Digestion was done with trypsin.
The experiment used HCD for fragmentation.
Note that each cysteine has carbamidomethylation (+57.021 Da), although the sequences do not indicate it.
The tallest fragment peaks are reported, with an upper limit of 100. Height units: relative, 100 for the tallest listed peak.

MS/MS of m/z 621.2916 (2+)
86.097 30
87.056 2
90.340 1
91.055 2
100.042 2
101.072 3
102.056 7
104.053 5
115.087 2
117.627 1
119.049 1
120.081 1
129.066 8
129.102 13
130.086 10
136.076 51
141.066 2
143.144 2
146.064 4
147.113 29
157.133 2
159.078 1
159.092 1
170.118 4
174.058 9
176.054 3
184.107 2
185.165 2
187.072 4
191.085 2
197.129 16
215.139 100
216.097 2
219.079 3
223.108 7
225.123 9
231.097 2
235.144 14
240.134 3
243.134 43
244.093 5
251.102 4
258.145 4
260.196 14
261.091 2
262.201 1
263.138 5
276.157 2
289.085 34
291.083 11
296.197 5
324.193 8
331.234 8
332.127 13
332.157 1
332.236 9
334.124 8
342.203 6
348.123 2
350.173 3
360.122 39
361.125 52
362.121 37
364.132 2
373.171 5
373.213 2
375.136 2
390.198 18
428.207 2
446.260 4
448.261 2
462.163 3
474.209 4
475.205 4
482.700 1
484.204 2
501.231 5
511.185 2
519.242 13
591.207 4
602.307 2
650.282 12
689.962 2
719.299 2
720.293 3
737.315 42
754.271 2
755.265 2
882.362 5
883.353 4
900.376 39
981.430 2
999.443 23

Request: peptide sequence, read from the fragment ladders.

The precursor ion (m/z 621.2916, charge 2+) has a neutral mass of 1240.569 Da.

With water plus a proton (19.018) as the starting point, the y ladder from the C-terminus reads:
y1 147.113: +128.095 = K
y2 276.157: +129.044 = E
y3 390.198: +114.041 = N
y4 519.242: +129.044 = E
y5 650.282: +131.040 = M
y6 737.315: +87.033 = S
y7 900.376: +163.061 = Y
y8 999.443: +99.067 = V
From the last y ion up to MH+: 242.13 = possibly E + L/I, or K + N

The b ions, taken from the N-terminus, build up from a proton (1.007):
b2 243.134: +242.127 = possibly E + L/I, or K + N
b3 342.203: +99.069 = V

Putting the steps together: (242.127 Da)VYSMENEK. This is not a full sequence.

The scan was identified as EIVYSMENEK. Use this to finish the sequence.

EI weighs 242.127, for the gap of 242.127.
Total: 1240.565 Da calculated, 1240.569 Da from the precursor.

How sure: confident, 99%
Labelled peaks:
a(2)+: 215.139
imm. Y: 136.076
b(2)+: 243.134
y(6)+: 737.315
y(7)+: 900.376
imm. L/I: 86.097
y(1)+: 147.113
y(8)+: 999.443
y(3)+: 390.198
internal VY-CO: 235.144
y(4)+: 519.242
y(1)-H2O+: 129.102
y(5)+: 650.282
y(1)-NH3+: 130.086
b(2)-H2O+: 225.123
b(3)-H2O+: 324.193
a(1)+: 102.056
internal YS-CO: 223.108
b(3)+: 342.203
y(7)-H2O+: 882.362
internal EN: 244.093
internal VY: 263.138
y(3)-NH3+: 373.171
y(4)-H2O+: 501.231
imm. M: 104.053
internal YS: 251.102
y(7)-NH3+: 883.353
y(2)-H2O+: 258.145
internal VYS: 350.173
y(6)-NH3+: 720.293
internal SM: 219.079
internal SMEN: 462.163
internal SME: 348.123
internal ME: 261.091
y(2)+: 276.157
y(8)-H2O+: 981.430
y(6)-H2O+: 719.299
internal MEN: 375.136
imm. N: 87.056
internal SM-CO: 191.085
internal YSME: 511.185
internal EN-CO: 216.097